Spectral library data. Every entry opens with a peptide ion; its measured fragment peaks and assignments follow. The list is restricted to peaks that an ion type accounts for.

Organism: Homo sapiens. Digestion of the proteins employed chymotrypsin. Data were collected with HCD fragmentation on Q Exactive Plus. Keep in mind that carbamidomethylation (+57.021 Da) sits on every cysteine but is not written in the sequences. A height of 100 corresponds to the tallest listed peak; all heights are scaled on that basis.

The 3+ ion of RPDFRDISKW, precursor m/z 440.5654
120.081 41.0 "imm. F"
159.091 100.0 "imm. W"
205.097 45.2 "y1"
254.159 9.9 "b2"
369.187 84.7 "b3"
394.195 29.6 "b6(2+)"
434.892 13.1 "p-NH3(3+)"
467.743 19.0 "y7-NH3(2+)"
476.255 44.0 "y7(2+)"
494.253 23.7 "b8(2+)"
549.789 19.3 "b9-NH3(2+)"
558.300 91.4 "b9(2+)"
Estimated probability: 0.99